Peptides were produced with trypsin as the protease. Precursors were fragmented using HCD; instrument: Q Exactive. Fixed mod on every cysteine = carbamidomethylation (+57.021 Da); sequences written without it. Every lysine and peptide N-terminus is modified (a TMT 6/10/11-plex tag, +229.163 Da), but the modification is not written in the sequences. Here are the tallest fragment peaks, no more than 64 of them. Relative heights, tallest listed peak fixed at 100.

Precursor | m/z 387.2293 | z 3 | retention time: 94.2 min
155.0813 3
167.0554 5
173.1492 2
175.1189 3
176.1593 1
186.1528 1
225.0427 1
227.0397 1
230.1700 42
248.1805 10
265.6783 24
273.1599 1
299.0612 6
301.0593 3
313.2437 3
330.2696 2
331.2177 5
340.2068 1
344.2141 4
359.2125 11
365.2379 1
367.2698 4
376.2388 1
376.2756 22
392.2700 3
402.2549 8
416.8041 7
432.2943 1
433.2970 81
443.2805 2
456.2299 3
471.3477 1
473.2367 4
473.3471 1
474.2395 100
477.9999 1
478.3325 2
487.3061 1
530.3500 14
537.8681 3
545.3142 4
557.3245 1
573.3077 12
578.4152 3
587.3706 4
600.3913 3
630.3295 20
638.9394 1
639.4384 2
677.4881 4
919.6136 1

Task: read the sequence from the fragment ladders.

Precursor m/z = 387.2293, charge = 3+, neutral mass = 1158.666 Da.

y series | from C-terminus | start H2O + H+ (19.018):
y1 376.2756: +357.2578 = K(+229.16)
y2 433.2970: +57.0214 = G
y3 530.3500: +97.0530 = P
y4 587.3706: +57.0206 = G
Final y -> MH+: 572.30 = residues left unassigned

Beginning at a proton (1.007), read the b ions from the N-terminus:
b1 359.2125: +358.2052 = E with the terminal +229.16
b2 474.2395: +115.0270 = D
b3 573.3077: +99.0682 = V
b4 630.3295: +57.0218 = G
Taking water and the last b ion from MH+ leaves 511.33 = residues left unassigned

The assignment is EDVGPGK, and calculation gives its mass as 1158.665 Da.

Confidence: 0.99
Labelled peaks:
155.08  internal GP
230.17  tag ion
265.68  y3++
331.22  a1
359.21  b1
376.28  y1
433.30  y2
456.23  b2-H2O
474.24  b2
530.35  y3
545.31  a3
573.31  b3
587.37  y4
630.33  b4